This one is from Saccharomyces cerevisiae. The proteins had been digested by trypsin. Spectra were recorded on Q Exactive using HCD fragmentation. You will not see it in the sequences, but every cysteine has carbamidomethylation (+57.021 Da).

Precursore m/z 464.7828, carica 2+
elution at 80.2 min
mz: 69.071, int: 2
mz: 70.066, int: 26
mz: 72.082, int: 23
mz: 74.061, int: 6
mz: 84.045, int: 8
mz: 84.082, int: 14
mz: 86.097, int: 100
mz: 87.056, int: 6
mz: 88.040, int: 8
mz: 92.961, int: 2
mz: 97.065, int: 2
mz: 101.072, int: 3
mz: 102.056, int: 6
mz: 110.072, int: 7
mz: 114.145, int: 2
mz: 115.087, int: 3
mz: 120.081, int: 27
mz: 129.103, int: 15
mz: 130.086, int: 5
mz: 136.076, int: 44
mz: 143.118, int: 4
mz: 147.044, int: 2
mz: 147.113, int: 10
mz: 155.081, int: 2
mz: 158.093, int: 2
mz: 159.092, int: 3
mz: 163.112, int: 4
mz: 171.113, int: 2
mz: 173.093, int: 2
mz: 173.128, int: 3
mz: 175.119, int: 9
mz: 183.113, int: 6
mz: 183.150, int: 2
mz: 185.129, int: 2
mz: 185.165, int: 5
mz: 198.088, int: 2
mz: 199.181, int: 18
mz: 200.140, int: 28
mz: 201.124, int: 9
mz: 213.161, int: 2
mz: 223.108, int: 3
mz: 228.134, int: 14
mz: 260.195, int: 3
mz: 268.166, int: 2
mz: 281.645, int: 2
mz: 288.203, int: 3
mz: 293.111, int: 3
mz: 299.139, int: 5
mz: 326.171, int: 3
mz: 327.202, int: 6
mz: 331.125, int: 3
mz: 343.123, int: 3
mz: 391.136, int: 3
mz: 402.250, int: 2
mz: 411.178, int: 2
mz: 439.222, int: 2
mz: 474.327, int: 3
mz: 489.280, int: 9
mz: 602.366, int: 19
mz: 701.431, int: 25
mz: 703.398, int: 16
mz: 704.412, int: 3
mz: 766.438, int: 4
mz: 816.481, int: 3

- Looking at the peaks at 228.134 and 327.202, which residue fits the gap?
  The step is 99.068; valine (V) has residue mass 99.068 and matches it.

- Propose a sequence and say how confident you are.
  NLVLSNIR
Confidence in the match: 99%

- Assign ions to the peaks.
  72.082 -> immonium V, 86.097 -> immonium L/I, 87.056 -> a(1), 158.093 -> y(1)-NH3, 173.128 -> internal LS-CO, 175.119 -> y(1), 183.113 -> internal LS-H2O, 185.165 -> internal LV-CO, 200.140 -> a(2), 201.124 -> internal LS, 213.161 -> internal LV, 228.134 -> b(2), 288.203 -> y(2), 327.202 -> b(3), 402.250 -> y(3), 489.280 -> y(4), 602.366 -> y(5), 701.431 -> y(6)